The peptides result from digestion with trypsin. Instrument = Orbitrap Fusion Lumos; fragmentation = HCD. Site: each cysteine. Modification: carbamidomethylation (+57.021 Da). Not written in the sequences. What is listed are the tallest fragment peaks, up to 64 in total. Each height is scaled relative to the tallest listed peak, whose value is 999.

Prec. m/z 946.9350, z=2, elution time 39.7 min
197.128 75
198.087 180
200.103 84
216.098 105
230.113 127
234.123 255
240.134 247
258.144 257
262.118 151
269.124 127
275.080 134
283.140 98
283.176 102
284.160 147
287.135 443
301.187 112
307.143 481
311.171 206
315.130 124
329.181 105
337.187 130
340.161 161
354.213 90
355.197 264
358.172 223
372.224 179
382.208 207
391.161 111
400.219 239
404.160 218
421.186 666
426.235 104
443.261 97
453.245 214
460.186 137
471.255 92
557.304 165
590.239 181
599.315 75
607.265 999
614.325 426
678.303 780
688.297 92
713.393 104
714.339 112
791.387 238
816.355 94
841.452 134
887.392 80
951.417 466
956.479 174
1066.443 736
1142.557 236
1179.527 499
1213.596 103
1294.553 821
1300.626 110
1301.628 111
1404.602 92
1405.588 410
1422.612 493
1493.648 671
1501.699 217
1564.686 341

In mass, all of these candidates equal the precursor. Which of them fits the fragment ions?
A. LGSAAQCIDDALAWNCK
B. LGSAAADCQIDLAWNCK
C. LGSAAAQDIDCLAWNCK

Best fit: C
b and y ions with a match: 11 for A, 12 for B and 18 for C.

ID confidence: very high, 99%
What each peak is:
| m/z | ion |
|---|---|
| 198.087 | internal GSA-18 |
| 200.103 | internal AQ |
| 216.098 | internal GSA |
| 230.113 | internal SAA |
| 240.134 | b3-18 |
| 258.144 | b3 |
| 275.080 | internal NC |
| 287.135 | internal GSAA |
| 301.187 | a4 |
| 307.143 | y2 |
| 311.171 | b4-18 |
| 315.130 | internal AQD |
| 329.181 | b4 |
| 372.224 | a5 |
| 382.208 | b5-18 |
| 400.219 | b5 |
| 404.160 | y3-17 |
| 421.186 | y3 |
| 443.261 | a6 |
| 453.245 | b6-18 |
| 460.186 | internal DCLA |
| 471.255 | b6 |
| 590.239 | y4-17 |
| 599.315 | b7 |
| 607.265 | y4 |
| 678.303 | y5 |
| 714.339 | b8 |
| 791.387 | y6 |
| 951.417 | y7 |
| 1066.443 | y8 |
| 1179.527 | y9 |
| 1294.553 | y10 |
| 1404.602 | y11-18 |
| 1405.588 | y11-17 |
| 1422.612 | y11 |
| 1493.648 | y12 |
| 1564.686 | y13 |
Another precursor seems to contribute: NFEGGSSAWDQVGPGIDR (2+, m/z 946.43): b2 262.118, b3 391.161, y5 557.304, y6 614.325, y7 713.393, y8 841.452, y9 956.479, y10 1142.557, y11 1213.596, y12 1300.626, y15 1501.699